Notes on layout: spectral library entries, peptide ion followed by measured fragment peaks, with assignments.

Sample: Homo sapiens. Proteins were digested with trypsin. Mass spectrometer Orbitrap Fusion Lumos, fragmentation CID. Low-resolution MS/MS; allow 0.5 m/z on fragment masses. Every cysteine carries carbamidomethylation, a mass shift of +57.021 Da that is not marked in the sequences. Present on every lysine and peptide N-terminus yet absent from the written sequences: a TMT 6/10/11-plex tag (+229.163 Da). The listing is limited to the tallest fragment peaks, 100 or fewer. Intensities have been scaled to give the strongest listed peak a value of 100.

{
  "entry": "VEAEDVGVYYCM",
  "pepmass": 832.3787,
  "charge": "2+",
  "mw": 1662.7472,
  "x": [288.05,310.07,324.10,335.09,343.02,345.18,376.11,434.19,473.17,487.07,505.08,514.55,529.20,533.41,578.82,587.41,588.28,596.30,620.25,626.95,630.29,636.13,637.15,658.50,677.87,683.45,686.23,691.29,701.23,712.43,716.20,718.04,732.06,735.12,736.44,740.64,748.97,754.00,757.77,759.38,761.00,769.19,770.21,773.22,774.54,776.23,778.48,779.69,781.70,782.42,783.96,787.24,788.30,791.19,792.41,795.78,796.70,798.37,799.48,800.32,801.53,804.48,806.31,807.34,808.77,810.55,811.88,814.37,815.53,820.54,823.47,849.16,850.15,866.83,871.35,872.42,873.57,891.29,892.28,907.47,929.58,1006.43,1020.50,1021.67,1027.39,1028.68,1030.92,1044.50,1131.29,1135.59,1136.44,1137.43,1190.36,1191.60,1192.21,1192.81,1319.53,1322.85,1354.65,1355.54],
  "intensity": [2,18,4,3,3,2,4,11,21,13,3,3,5,5,2,5,6,20,9,2,4,53,6,4,21,2,3,3,5,6,4,5,5,3,3,4,3,3,16,2,3,4,3,7,3,4,8,3,2,4,3,4,6,2,38,5,5,4,5,3,11,2,15,4,4,38,4,27,12,5,9,6,2,2,3,30,3,5,3,8,6,4,6,2,3,100,2,4,2,13,3,3,2,29,4,6,2,3,29,5],
  "assignment": ["","y2","","","","","","","y3","","","","b3","","","","","","","","a4","y4","y4+i","b4","","","","","","","","","","","","","","","","","","","","","","","","","","","","","","","y6","","","","","","","","","","","","","","","","precursor-18^2","","","","","b6","b6+i","y7","y7+i","","b7","y8","","","","b8","","","","y9","y9+i","","","b9","","","","","b10","b10+i"]
}
Conf.: near certain, 99%

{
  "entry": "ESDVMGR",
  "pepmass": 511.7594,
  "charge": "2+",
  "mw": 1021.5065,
  "x": [157.00,157.97,175.11,198.18,215.07,230.20,232.10,252.11,269.14,287.36,288.19,317.19,331.21,346.20,359.22,363.06,365.24,376.34,377.26,412.80,416.07,418.26,424.53,427.18,428.23,439.17,444.19,445.19,446.30,451.24,458.23,459.90,461.46,462.19,463.09,464.11,472.35,473.32,476.33,478.84,479.63,480.35,481.85,482.76,488.96,489.87,490.80,492.21,494.03,495.23,496.71,497.53,498.56,499.88,502.79,503.55,504.31,505.87,532.13,533.29,543.13,559.15,560.15,561.19,562.17,563.16,577.17,578.18,602.09,628.32,632.19,646.73,660.27,661.30,664.23,688.48,689.38,691.37,701.34,706.28,719.30,735.25,763.40,764.34,775.27,791.33,792.35,793.35,820.55,830.18,847.30,848.41,849.44,850.26,864.24,865.32,866.36,867.29,868.26],
  "intensity": [1,5,14,2,4,7,2,1,1,2,6,2,3,7,8,2,1,2,1,1,1,3,1,2,2,1,1,2,15,2,24,1,2,92,10,2,2,2,2,1,3,1,2,1,4,3,13,4,4,3,6,1,1,2,39,3,1,2,3,7,2,2,2,100,5,1,16,1,1,5,1,1,21,2,13,1,1,2,2,2,13,4,2,1,1,22,1,8,4,1,3,42,2,3,14,29,14,17,13],
  "assignment": ["","y1-17","y1","","y2-17","","","","","","","","a1","y3-17","b1","y3","","","","","","a2","","","b2-18","","","y4-17","b2","","","","","y4","y4+i","","","","","","","","","","","","","","","","","","","","precursor-18^2","","","","","a3","","","","b3","b3+i","","y5","y5+i","","","","","b4","b4+i","y6","","","","","","","","","","","b5","b5+i","","","","","b6","b6+i","","","","","",""]
}
Conf.: near certain, 99%